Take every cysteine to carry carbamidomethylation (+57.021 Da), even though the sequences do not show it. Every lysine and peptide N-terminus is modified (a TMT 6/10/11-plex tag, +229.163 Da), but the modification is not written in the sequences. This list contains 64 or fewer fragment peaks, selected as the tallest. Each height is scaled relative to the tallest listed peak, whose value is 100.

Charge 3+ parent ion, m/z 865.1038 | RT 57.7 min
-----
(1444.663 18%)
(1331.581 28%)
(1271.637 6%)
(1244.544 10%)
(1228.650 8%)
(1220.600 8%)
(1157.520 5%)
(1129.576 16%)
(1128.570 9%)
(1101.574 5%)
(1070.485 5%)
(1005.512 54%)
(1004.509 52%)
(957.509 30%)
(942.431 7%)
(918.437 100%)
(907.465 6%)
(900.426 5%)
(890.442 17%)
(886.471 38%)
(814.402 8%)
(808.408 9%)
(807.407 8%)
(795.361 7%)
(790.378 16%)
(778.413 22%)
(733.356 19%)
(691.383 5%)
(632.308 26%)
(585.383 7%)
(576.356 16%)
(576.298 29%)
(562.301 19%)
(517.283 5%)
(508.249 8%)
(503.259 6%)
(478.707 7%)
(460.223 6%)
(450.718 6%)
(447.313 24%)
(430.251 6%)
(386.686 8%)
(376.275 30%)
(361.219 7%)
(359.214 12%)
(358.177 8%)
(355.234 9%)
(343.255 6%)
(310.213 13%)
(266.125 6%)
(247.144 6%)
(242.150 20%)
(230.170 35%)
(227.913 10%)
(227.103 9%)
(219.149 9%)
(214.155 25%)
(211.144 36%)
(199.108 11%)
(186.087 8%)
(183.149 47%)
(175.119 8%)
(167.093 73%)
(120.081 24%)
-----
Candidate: EASDTGQPIVFSQPESDEAK
Match probability: 99%
Modified residues: only the fixed ones
Chemical formula: C106[13C]8H179N25[15N]2O41
Theoretical neutral mass: 2592.2961 Da
Precursor mass error: -2.5 ppm
Intensity explained: 45%
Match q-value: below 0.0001
Protein match: Iron-sulfur cluster transfer protein NUBPL (NUBPL, Q8TB37)
Position in protein: 282-301
Organism: Homo sapiens
Observed mass: 2592.290 Da
Order not shown by the fragments: P8-I9, V10-Q13
Interpreted peaks:
* 376.275 = y(1)
* 447.313 = y(2)
* 576.356 = y(3)
* 691.383 = y(4)
* 778.413 = y(5)
* 907.465 = y(6)
* 1004.509 = y(7)
* 359.214 = b(1)
* 430.251 = b(2)
* 517.283 = b(3)
* 632.308 = b(4)
* 733.356 = b(5)
* 790.378 = b(6)
* 918.437 = b(7)
* 1128.570 = b(9)
* 900.426 = b(7)-H2O
* 890.442 = a(7)
* 310.213 = int(PIV)
* 120.081 = immonium F
* 230.170 = intact tag
* 1005.512 = y(7) M+1

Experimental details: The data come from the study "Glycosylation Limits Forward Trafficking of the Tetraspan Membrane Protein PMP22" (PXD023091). Sample: Homo sapiens. The sample: strain: HEK293; material: cell lysate; treatment: anti-myc co-immunoprecipitation (PMP22 bait); extract: anti-myc immunoprecipitate; method: TMT 6-plex, MudPIT LC-MS/MS. Proteins were digested with trypsin. Precursors were fragmented using HCD.